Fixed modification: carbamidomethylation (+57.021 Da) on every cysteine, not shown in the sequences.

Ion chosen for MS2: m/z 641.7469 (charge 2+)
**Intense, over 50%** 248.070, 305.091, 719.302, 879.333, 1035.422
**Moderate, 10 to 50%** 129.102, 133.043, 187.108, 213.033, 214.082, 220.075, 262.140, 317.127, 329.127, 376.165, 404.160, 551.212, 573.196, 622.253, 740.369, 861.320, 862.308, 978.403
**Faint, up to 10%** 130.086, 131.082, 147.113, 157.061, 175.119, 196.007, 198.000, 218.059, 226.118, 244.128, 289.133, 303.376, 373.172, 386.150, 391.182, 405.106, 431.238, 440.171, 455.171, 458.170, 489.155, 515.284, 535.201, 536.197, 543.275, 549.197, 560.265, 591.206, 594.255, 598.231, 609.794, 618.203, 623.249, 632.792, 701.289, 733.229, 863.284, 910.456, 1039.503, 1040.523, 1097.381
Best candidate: SCGVCPACEDK, 0.99
Modified residues: only the fixed ones; Theoretical neutral mass: 1281.4788 Da; Mass error: +0.4 ppm; Explained intensity: 72%; Backbone bonds with an ion: 10 of 10; Neutral mass: 1281.479 Da; Stretches of unproven order: none
Annotated peaks: 129.102 y(1)-H2O; 130.086 y(1)-NH3; 133.043 C(cam) immonium; 147.113 y(1); 218.059 int. CG; 220.075 a(2); 244.128 y(2)-H2O; 248.070 b(2); 262.140 y(2); 305.091 b(3); 317.127 int. CGV; 329.127 int. CPA; 373.172 y(3)-H2O; 376.165 a(4); 386.150 b(4)-H2O; 391.182 y(3); 404.160 b(4); 405.106 int. CED; 440.171 y(7)++; 458.170 int. PACE; 489.155 int. CPAC; 551.212 y(4); 573.196 int. PACED; 598.231 y(10)++; 622.253 y(5); 701.289 y(6)-H2O; 719.302 y(6); 861.320 y(7)-H2O; 862.308 y(7)-NH3; 879.333 y(7); 978.403 y(8); 1035.422 y(9)

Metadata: Protease: trypsin. The fragments were produced by HCD.